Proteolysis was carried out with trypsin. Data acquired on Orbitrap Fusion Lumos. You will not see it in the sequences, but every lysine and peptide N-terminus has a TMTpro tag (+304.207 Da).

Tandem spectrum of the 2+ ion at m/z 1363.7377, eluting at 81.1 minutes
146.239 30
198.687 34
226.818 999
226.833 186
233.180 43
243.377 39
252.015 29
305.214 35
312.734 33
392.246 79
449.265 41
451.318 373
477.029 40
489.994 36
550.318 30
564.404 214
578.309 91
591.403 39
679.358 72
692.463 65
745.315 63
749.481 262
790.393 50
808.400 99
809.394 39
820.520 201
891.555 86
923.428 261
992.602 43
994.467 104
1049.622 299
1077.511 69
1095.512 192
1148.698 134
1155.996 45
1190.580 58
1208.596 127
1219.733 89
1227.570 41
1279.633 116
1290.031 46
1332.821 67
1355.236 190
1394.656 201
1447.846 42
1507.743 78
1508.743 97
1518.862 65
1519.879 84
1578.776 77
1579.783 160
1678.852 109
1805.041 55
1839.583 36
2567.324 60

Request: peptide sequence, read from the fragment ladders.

Precursor m/z = 1363.7377, charge = 2+, neutral mass = 2725.461 Da.

y series, read from the C-terminus, beginning at water plus a proton (19.018):
y1 451.318: +432.300 = K(+304.21)
y2 564.404: +113.086 = L/I
y3 692.463: +128.059 = Q
y4 749.481: +57.018 = G
y5 820.520: +71.039 = A
y6 891.555: +71.035 = A
y7 992.602: +101.047 = T
y8 1049.622: +57.020 = G
y9 1148.698: +99.076 = V
y10 1219.733: +71.035 = A
y11 1332.821: +113.088 = L/I
y12 1447.846: +115.025 = D
Gap from the last y ion to MH+: 1278.62 = a gap (residues unknown)

b ions, from the N-terminus, starting at a proton (1.007):
b1 392.246: +391.239 = S with the terminal +304.21
b2 449.265: +57.019 = G
b3 578.309: +129.044 = E
b4 679.358: +101.049 = T
b5 808.400: +129.042 = E
b6 923.428: +115.028 = D
b7 994.467: +71.039 = A
b8 1095.512: +101.045 = T
b9 1208.596: +113.084 = L/I
b10 1279.633: +71.037 = A
b11 1394.656: +115.023 = D
b12 1507.743: +113.087 = L/I
b13 1578.776: +71.033 = A

We match the spectrum to SGETEDATIADLAVGTAAGQIK, calculated mass 2725.463 Da. Telling L from I takes more than these masses.

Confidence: 99%
Interpreted peaks: 305.214 [whole tag], 392.246 [b1], 449.265 [b2], 451.318 [y1], 550.318 [a3], 564.404 [y2], 578.309 [b3], 679.358 [b4], 692.463 [y3], 749.481 [y4], 790.393 [b5-H2O], 808.400 [b5], 820.520 [y5], 891.555 [y6], 923.428 [b6], 992.602 [y7], 994.467 [b7], 1049.622 [y8], 1077.511 [b8-H2O], 1095.512 [b8], 1148.698 [y9], 1190.580 [b9-H2O], 1208.596 [b9], 1219.733 [y10], 1279.633 [b10], 1332.821 [y11], 1355.236 [prec-NH3++], 1394.656 [b11], 1447.846 [y12], 1507.743 [b12], 1508.743 [b12 iso1], 1518.862 [y13], 1578.776 [b13]